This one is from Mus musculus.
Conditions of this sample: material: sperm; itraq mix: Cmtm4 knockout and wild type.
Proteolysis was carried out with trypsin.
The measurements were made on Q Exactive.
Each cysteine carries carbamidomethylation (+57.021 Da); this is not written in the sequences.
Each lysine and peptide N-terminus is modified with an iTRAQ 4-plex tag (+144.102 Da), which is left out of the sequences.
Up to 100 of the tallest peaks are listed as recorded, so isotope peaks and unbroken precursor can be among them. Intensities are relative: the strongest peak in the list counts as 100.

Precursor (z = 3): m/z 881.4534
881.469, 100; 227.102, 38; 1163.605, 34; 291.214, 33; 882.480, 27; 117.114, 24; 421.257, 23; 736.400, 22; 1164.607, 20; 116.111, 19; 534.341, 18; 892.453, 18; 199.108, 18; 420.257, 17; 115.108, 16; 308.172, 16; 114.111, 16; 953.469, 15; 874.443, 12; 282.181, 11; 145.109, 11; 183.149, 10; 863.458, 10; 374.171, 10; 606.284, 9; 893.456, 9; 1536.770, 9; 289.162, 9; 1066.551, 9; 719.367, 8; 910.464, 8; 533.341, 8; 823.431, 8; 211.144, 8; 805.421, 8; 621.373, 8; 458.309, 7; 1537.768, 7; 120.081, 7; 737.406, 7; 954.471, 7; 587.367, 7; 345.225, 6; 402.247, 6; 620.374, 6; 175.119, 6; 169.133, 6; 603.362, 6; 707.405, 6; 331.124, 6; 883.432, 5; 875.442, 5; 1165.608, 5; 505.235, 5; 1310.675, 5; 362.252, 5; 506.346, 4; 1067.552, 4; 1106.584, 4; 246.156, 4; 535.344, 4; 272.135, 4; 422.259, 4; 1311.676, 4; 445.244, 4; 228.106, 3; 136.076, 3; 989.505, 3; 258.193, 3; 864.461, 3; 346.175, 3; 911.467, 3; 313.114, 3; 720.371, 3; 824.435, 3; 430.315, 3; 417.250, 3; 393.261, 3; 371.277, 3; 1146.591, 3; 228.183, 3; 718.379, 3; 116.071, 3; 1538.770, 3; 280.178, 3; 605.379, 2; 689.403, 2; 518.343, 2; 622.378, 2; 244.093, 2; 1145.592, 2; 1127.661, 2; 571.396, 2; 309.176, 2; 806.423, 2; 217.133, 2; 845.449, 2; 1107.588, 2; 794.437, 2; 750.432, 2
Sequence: YILSDSSPVPEFPLAYLTSENR [confident]
Modified residues: only the fixed ones; Bonds covered: 17 of 21; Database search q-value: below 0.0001; Measured neutral mass: 2641.338 Da; Residues whose order the peaks leave open: P8-V9, P10-E11, A15-Y16, S19-E20
Matched peaks:
114.111  tag reporter
115.108  tag reporter
116.111  tag reporter
117.114  tag reporter
120.081  imm. F
136.076  imm. Y
145.109  tag ion
175.119  y1
183.149  internal PL-CO
199.108  internal PE-CO
211.144  internal PL
227.102  internal PE
228.106  internal PE 13C
244.093  internal EN
272.135  y2-NH3
280.178  a1
282.181  internal PLA
289.162  y2
308.172  b1
309.176  b1 13C
313.114  internal SEN-H2O
331.124  internal SEN
374.171  internal PEF
393.261  a2
421.257  b2
422.259  b2 13C
445.244  internal PLAY
505.235  y4
506.346  a3
534.341  b3
535.344  b3 13C
603.362  b4-H2O
606.284  y5
621.373  b4
622.378  b4 13C
719.367  y6
720.371  y6 13C
736.400  b5
737.406  b5 13C
805.421  b6-H2O
806.423  b6-H2O 13C
823.431  b6
824.435  b6 13C
892.453  b7-H2O
893.456  b7-H2O 13C
910.464  b7
911.467  b7 13C
953.469  y8
954.471  y8 13C
989.505  b8-H2O
1066.551  y9
1067.552  y9 13C
1106.584  b9
1107.588  b9 13C
1145.592  y10-H2O
1146.591  y10-H2O 13C
1163.605  y10
1164.607  y10 13C
1165.608  y10 13C2
1310.675  y11
1311.676  y11 13C
1536.770  y13
1537.768  y13 13C
1538.770  y13 13C2